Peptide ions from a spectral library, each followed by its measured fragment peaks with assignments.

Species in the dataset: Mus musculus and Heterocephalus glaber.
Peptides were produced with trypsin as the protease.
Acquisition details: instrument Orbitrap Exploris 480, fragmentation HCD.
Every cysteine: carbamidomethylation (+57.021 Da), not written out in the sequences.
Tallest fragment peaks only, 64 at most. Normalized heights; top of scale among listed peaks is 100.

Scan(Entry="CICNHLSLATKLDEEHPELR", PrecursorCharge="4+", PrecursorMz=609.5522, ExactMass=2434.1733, peaks=[
    (110.071, 47, "immonium H"),
    (129.102, 52),
    (133.043, 18, "a1"),
    (161.038, 7),
    (175.118, 18, "y1"),
    (183.113, 7),
    (200.103, 6),
    (227.952, 34),
    (229.100, 9),
    (230.150, 11, "TK internal"),
    (246.127, 100, "a2"),
    (257.653, 14, "y4²⁺"),
    (274.123, 14, "b2"),
    (275.081, 7, "CN internal"),
    (288.202, 27, "y2"),
    (326.183, 7, "y5²⁺"),
    (329.137, 11),
    (343.133, 12, "b5²⁺"),
    (399.671, 6, "b6²⁺"),
    (412.140, 19, "CNH internal"),
    (434.183, 10, "b7-H2O²⁺"),
    (443.189, 9, "b7²⁺"),
    (512.739, 12, "y8²⁺"),
    (514.299, 94, "y4"),
    (525.227, 8, "ICNH internal"),
    (546.621, 6, "y14³⁺"),
    (569.282, 28, "y9²⁺"),
    (605.295, 7, "parent-NH3⁴⁺"),
    (605.547, 12, "parent-NH3⁴⁺ isotope"),
    (605.797, 11, "parent-NH3⁴⁺ 2nd isotope"),
    (612.259, 7),
    (630.000, 8, "y16³⁺"),
    (630.340, 11, "y16³⁺ isotope"),
    (631.977, 6),
    (633.330, 16, "y10²⁺"),
    (651.357, 28, "y5"),
    (662.339, 6),
    (683.851, 21, "y11²⁺"),
    (685.246, 14, "b5"),
    (686.258, 7),
    (706.686, 7),
    (707.337, 8),
    (715.358, 9),
    (715.686, 19),
    (719.377, 15, "y12²⁺"),
    (719.878, 16, "y12²⁺ isotope"),
    (721.362, 25, "y18³⁺"),
    (742.420, 11),
    (759.385, 6),
    (776.412, 12),
    (780.400, 14, "y6"),
    (798.350, 7, "b6"),
    (810.420, 6, "y14-H2O²⁺"),
    (810.910, 10, "y14-NH3²⁺"),
    (819.431, 29, "y14²⁺"),
    (846.432, 8),
    (867.364, 7, "b7-H2O"),
    (875.964, 14, "y15²⁺"),
    (876.477, 10),
    (885.379, 9, "b7"),
    (909.439, 18, "y7"),
    (947.469, 7),
    (1024.472, 34, "y8"),
    (1137.559, 26, "y9")
])
Est. probability: 0.99